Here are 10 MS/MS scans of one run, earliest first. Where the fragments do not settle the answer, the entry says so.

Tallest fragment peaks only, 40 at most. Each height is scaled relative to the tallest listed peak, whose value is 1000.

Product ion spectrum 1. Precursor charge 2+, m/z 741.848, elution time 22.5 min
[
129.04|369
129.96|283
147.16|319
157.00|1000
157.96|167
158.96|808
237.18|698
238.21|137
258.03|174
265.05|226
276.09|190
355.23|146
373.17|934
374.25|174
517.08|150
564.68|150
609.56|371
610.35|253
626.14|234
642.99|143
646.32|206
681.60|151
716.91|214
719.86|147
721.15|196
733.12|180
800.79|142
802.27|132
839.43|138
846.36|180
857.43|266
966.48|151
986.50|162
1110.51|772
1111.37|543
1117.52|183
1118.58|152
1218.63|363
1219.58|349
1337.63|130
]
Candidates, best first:
1. TYTMEGVRGDPEK [99%]
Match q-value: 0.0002
Assigned peaks:
[
129.04|369 [y1-H2O]
129.96|283 [?]
147.16|319 [y1]
157.00|1000 [?]
157.96|167 [?]
158.96|808 [?]
237.18|698 [a2]
238.21|137 [?]
258.03|174 [y2-H2O]
265.05|226 [b2]
276.09|190 [y2]
355.23|146 [y3-H2O]
373.17|934 [y3]
374.25|174 [y3 M+1]
517.08|150 [?]
564.68|150 [?]
609.56|371 [y11++]
610.35|253 [?]
626.14|234 [b5]
642.99|143 [?]
646.32|206 [?]
681.60|151 [?]
716.91|214 [?]
719.86|147 [?]
721.15|196 [?]
733.12|180 [precursor-H2O++]
800.79|142 [?]
802.27|132 [?]
839.43|138 [y8-H2O]
846.36|180 [?]
857.43|266 [y8]
966.48|151 [?]
986.50|162 [y9]
1110.51|772 [b10]
1111.37|543 [b10 M+1]
1117.52|183 [y10]
1118.58|152 [y10 M+1]
1218.63|363 [y11]
1219.58|349 [y11 M+1]
1337.63|130 [?]
]

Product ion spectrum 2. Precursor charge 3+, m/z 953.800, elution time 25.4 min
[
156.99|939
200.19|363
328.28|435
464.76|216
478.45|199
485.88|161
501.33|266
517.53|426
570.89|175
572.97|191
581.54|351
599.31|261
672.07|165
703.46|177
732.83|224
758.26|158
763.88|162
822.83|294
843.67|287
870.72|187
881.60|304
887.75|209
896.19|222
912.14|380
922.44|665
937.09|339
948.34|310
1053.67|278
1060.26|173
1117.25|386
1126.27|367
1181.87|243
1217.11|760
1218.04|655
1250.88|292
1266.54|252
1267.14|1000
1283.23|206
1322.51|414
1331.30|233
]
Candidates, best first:
1. AQQVAEQQSQQEQGGTPPAPHSPFRR [90%]
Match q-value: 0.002
Assigned peaks:
[
156.99|939 [y1-H2O]
200.19|363 [b2]
328.28|435 [b3]
464.76|216 [?]
478.45|199 [y3]
485.88|161 [b9++]
501.33|266 [?]
517.53|426 [?]
570.89|175 [?]
572.97|191 [?]
581.54|351 [y10++]
599.31|261 [a6]
672.07|165 [?]
703.46|177 [?]
732.83|224 [?]
758.26|158 [?]
763.88|162 [?]
822.83|294 [?]
843.67|287 [?]
870.72|187 [?]
881.60|304 [y16++]
887.75|209 [y24+++]
896.19|222 [b25+++ or y7]
912.14|380 [?]
922.44|665 [?]
937.09|339 [?]
948.34|310 [?]
1053.67|278 [?]
1060.26|173 [?]
1117.25|386 [y20++]
1126.27|367 [?]
1181.87|243 [y21++]
1217.11|760 [y22++]
1218.04|655 [?]
1250.88|292 [?]
1266.54|252 [y23++]
1267.14|1000 [?]
1283.23|206 [?]
1322.51|414 [?]
1331.30|233 [?]
]

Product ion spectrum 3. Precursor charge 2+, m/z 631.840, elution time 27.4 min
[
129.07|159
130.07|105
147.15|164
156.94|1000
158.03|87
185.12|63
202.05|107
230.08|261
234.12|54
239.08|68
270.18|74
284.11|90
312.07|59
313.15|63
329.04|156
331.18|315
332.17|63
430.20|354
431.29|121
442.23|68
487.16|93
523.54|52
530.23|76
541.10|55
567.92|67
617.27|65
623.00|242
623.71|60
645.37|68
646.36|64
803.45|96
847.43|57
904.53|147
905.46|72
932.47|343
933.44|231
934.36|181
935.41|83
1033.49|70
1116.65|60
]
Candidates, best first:
1. RLFLSGEEPSK [99%]
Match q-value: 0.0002
Assigned peaks:
[
129.07|159 [a1 or y1-H2O]
130.07|105 [?]
147.15|164 [y1]
156.94|1000 [?]
158.03|87 [?]
185.12|63 [?]
202.05|107 [?]
230.08|261 [?]
234.12|54 [y2]
239.08|68 [?]
270.18|74 [b2]
284.11|90 [?]
312.07|59 [?]
313.15|63 [y3-H2O]
329.04|156 [?]
331.18|315 [y3]
332.17|63 [?]
430.20|354 [?]
431.29|121 [?]
442.23|68 [y4-H2O]
487.16|93 [?]
523.54|52 [?]
530.23|76 [b4]
541.10|55 [?]
567.92|67 [?]
617.27|65 [b5]
623.00|242 [precursor-H2O++]
623.71|60 [?]
645.37|68 [?]
646.36|64 [?]
803.45|96 [b7]
847.43|57 [?]
904.53|147 [a8]
905.46|72 [?]
932.47|343 [b8]
933.44|231 [b8 M+1]
934.36|181 [?]
935.41|83 [?]
1033.49|70 [?]
1116.65|60 [b10]
]

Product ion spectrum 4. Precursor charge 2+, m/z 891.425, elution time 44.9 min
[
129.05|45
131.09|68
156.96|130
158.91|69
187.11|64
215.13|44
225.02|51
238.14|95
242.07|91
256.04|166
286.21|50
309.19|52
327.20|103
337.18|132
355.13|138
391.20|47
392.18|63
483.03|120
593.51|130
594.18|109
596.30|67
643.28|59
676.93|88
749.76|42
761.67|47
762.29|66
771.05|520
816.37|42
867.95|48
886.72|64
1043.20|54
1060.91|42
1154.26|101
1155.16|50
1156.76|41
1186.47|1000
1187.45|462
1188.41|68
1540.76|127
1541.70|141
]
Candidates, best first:
1. IQPGTVPGCNNSMPGGPR [60%]
Assigned peaks:
[
129.05|45 [?]
131.09|68 [?]
156.96|130 [y1-H2O]
158.91|69 [?]
187.11|64 [?]
215.13|44 [?]
225.02|51 [b2-NH3]
238.14|95 [?]
242.07|91 [b2]
256.04|166 [?]
286.21|50 [?]
309.19|52 [?]
327.20|103 [?]
337.18|132 [?]
355.13|138 [?]
391.20|47 [?]
392.18|63 [?]
483.03|120 [?]
593.51|130 [y12++]
594.18|109 [?]
596.30|67 [?]
643.28|59 [y13++]
676.93|88 [?]
749.76|42 [?]
761.67|47 [?]
762.29|66 [?]
771.05|520 [y16++]
816.37|42 [?]
867.95|48 [?]
886.72|64 [?]
1043.20|54 [?]
1060.91|42 [?]
1154.26|101 [?]
1155.16|50 [?]
1156.76|41 [?]
1186.47|1000 [y12]
1187.45|462 [y12 M+1]
1188.41|68 [?]
1540.76|127 [y16]
1541.70|141 [y16 M+1]
]

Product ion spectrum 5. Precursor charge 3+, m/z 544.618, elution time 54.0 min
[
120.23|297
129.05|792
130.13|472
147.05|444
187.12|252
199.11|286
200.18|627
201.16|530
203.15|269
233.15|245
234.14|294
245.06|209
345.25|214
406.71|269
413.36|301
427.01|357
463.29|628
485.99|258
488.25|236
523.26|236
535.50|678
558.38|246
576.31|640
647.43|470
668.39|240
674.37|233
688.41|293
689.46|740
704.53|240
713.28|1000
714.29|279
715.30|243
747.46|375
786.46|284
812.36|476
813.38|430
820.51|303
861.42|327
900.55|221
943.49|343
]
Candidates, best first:
1. GRDPTADVMLLTQSK [99%]
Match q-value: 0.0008
Assigned peaks:
[
120.23|297 [?]
129.05|792 [y1-H2O]
130.13|472 [?]
147.05|444 [y1]
187.12|252 [?]
199.11|286 [?]
200.18|627 [?]
201.16|530 [?]
203.15|269 [?]
233.15|245 [?]
234.14|294 [y2]
245.06|209 [?]
345.25|214 [y6++ or y3-NH3]
406.71|269 [b8++]
413.36|301 [?]
427.01|357 [?]
463.29|628 [y4]
485.99|258 [?]
488.25|236 [?]
523.26|236 [?]
535.50|678 [?]
558.38|246 [y5-H2O]
576.31|640 [y5]
647.43|470 [?]
668.39|240 [?]
674.37|233 [?]
688.41|293 [?]
689.46|740 [y6]
704.53|240 [?]
713.28|1000 [b7]
714.29|279 [b7 M+1]
715.30|243 [?]
747.46|375 [?]
786.46|284 [?]
812.36|476 [b8]
813.38|430 [?]
820.51|303 [y7]
861.42|327 [?]
900.55|221 [?]
943.49|343 [b9]
]

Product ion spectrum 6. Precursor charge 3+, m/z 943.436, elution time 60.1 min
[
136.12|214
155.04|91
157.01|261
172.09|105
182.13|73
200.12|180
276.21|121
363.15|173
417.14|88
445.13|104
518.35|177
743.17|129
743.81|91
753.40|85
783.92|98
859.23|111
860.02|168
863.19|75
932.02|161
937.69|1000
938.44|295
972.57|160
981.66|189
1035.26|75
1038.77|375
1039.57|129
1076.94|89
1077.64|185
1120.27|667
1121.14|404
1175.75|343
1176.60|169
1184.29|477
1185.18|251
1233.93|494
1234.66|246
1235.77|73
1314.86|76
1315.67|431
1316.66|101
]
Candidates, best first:
1. QAYVQYNEDNVERDIQTEDIETR [90%]
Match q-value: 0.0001
Assigned peaks:
[
136.12|214 [immonium Y]
155.04|91 [?]
157.01|261 [y1-H2O]
172.09|105 [a2]
182.13|73 [?]
200.12|180 [b2]
276.21|121 [y2]
363.15|173 [b3]
417.14|88 [?]
445.13|104 [b4-NH3]
518.35|177 [y4]
743.17|129 [?]
743.81|91 [y12-H2O++]
753.40|85 [b6]
783.92|98 [?]
859.23|111 [y14++]
860.02|168 [?]
863.19|75 [?]
932.02|161 [?]
937.69|1000 [precursor-H2O+++]
938.44|295 [?]
972.57|160 [y16-H2O++]
981.66|189 [y16++]
1035.26|75 [?]
1038.77|375 [y17++]
1039.57|129 [?]
1076.94|89 [?]
1077.64|185 [?]
1120.27|667 [y18++]
1121.14|404 [?]
1175.75|343 [?]
1176.60|169 [?]
1184.29|477 [y19++]
1185.18|251 [?]
1233.93|494 [y20++]
1234.66|246 [?]
1235.77|73 [?]
1314.86|76 [y21++]
1315.67|431 [?]
1316.66|101 [?]
]

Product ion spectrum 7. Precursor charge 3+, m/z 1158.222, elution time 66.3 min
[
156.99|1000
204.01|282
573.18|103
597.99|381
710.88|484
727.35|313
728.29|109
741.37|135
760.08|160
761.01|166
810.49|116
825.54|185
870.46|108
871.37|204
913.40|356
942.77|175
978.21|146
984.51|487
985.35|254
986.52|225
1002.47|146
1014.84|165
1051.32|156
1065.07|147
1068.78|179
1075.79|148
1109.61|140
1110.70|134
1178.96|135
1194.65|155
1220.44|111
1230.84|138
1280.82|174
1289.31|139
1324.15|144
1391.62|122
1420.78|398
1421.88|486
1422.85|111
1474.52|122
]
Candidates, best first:
1. HSSSGSLAWAPDDEVEADVVPEPVAGAQPAAEKR [90%]
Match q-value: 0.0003
Assigned peaks:
[
156.99|1000 [b3++ or y1-H2O]
204.01|282 [?]
573.18|103 [?]
597.99|381 [y12++]
710.88|484 [y14++]
727.35|313 [b8]
728.29|109 [b8 M+1]
741.37|135 [?]
760.08|160 [?]
761.01|166 [?]
810.49|116 [?]
825.54|185 [?]
870.46|108 [y8]
871.37|204 [?]
913.40|356 [b9]
942.77|175 [?]
978.21|146 [?]
984.51|487 [b10]
985.35|254 [b10 M+1]
986.52|225 [?]
1002.47|146 [?]
1014.84|165 [?]
1051.32|156 [?]
1065.07|147 [?]
1068.78|179 [?]
1075.79|148 [b21++]
1109.61|140 [?]
1110.70|134 [?]
1178.96|135 [?]
1194.65|155 [y12]
1220.44|111 [?]
1230.84|138 [?]
1280.82|174 [y25++]
1289.31|139 [?]
1324.15|144 [?]
1391.62|122 [?]
1420.78|398 [y14]
1421.88|486 [?]
1422.85|111 [?]
1474.52|122 [?]
]

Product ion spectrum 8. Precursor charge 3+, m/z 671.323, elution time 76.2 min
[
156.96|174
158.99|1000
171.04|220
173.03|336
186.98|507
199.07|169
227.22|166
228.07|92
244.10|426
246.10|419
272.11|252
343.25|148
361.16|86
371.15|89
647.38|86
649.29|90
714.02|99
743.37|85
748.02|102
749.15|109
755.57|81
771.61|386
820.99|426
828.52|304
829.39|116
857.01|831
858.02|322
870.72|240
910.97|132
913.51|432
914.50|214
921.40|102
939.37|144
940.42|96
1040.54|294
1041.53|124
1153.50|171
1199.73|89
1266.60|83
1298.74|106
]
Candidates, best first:
1. SVIGGCTQLLTHYYDDAR [99%]
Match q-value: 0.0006
Assigned peaks:
[
156.96|174 [?]
158.99|1000 [a2]
171.04|220 [?]
173.03|336 [?]
186.98|507 [b2]
199.07|169 [?]
227.22|166 [?]
228.07|92 [?]
244.10|426 [?]
246.10|419 [y2]
272.11|252 [a3]
343.25|148 [y3-H2O]
361.16|86 [y3]
371.15|89 [?]
647.38|86 [?]
649.29|90 [?]
714.02|99 [?]
743.37|85 [?]
748.02|102 [?]
749.15|109 [?]
755.57|81 [?]
771.61|386 [?]
820.99|426 [?]
828.52|304 [y14++]
829.39|116 [?]
857.01|831 [y15++]
858.02|322 [?]
870.72|240 [?]
910.97|132 [?]
913.51|432 [y16++]
914.50|214 [?]
921.40|102 [y7-H2O]
939.37|144 [y7]
940.42|96 [y7 M+1]
1040.54|294 [y8]
1041.53|124 [y8 M+1]
1153.50|171 [y9]
1199.73|89 [?]
1266.60|83 [y10]
1298.74|106 [?]
]

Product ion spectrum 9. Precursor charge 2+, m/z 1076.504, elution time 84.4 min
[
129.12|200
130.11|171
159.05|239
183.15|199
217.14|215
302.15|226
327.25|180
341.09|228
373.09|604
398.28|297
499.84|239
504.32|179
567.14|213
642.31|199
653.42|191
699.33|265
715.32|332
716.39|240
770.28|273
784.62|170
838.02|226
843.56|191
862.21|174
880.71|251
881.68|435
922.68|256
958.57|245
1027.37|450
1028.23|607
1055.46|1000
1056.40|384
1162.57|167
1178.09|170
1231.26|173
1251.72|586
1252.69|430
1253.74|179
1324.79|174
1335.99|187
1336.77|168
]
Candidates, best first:
1. [Gln->pyro-Glu]-QSGAAPFGAMPVPDQPPSASEK [90%]
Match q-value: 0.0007
Assigned peaks:
[
129.12|200 [y1-H2O]
130.11|171 [?]
159.05|239 [?]
183.15|199 [?]
217.14|215 [?]
302.15|226 [?]
327.25|180 [b4]
341.09|228 [?]
373.09|604 [?]
398.28|297 [b5]
499.84|239 [?]
504.32|179 [y5-NH3]
567.14|213 [?]
642.31|199 [b7]
653.42|191 [?]
699.33|265 [b8]
715.32|332 [y7]
716.39|240 [?]
770.28|273 [b9]
784.62|170 [?]
838.02|226 [?]
843.56|191 [y8]
862.21|174 [?]
880.71|251 [?]
881.68|435 [?]
922.68|256 [?]
958.57|245 [y9]
1027.37|450 [?]
1028.23|607 [?]
1055.46|1000 [y10]
1056.40|384 [y10 M+1]
1162.57|167 [?]
1178.09|170 [?]
1231.26|173 [?]
1251.72|586 [y12]
1252.69|430 [y12 M+1]
1253.74|179 [?]
1324.79|174 [?]
1335.99|187 [?]
1336.77|168 [?]
]

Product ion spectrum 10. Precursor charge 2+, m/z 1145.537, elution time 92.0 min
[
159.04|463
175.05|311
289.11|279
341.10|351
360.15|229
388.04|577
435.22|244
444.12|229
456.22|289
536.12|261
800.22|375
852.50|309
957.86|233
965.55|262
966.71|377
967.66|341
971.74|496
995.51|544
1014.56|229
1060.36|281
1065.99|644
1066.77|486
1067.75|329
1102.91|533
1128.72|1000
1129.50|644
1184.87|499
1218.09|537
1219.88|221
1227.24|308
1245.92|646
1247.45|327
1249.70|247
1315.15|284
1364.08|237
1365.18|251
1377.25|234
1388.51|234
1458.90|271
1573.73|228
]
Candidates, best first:
1. SSNVLSEDQDSYLCNVTLFR [99%]
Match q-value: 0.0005
Assigned peaks:
[
159.04|463 [?]
175.05|311 [y1 or b2]
289.11|279 [b3]
341.10|351 [?]
360.15|229 [a4]
388.04|577 [b4]
435.22|244 [y3]
444.12|229 [?]
456.22|289 [?]
536.12|261 [y4]
800.22|375 [?]
852.50|309 [y7]
957.86|233 [?]
965.55|262 [y8]
966.71|377 [?]
967.66|341 [?]
971.74|496 [?]
995.51|544 [?]
1014.56|229 [?]
1060.36|281 [?]
1065.99|644 [?]
1066.77|486 [?]
1067.75|329 [?]
1102.91|533 [?]
1128.72|1000 [y9]
1129.50|644 [?]
1184.87|499 [?]
1218.09|537 [?]
1219.88|221 [?]
1227.24|308 [?]
1245.92|646 [?]
1247.45|327 [?]
1249.70|247 [?]
1315.15|284 [?]
1364.08|237 [?]
1365.18|251 [?]
1377.25|234 [?]
1388.51|234 [?]
1458.90|271 [y12]
1573.73|228 [y13]
]

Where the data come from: Taxonomy: Mus musculus. Sample details: strain: Swiss; material: brain synaptic membrane fraction; time: postnatal day 15. Digest: trypsin. Fragment spectra were generated by HCD and measured on Orbitrap Fusion. Fragment m/z values are accurate only to about 0.5.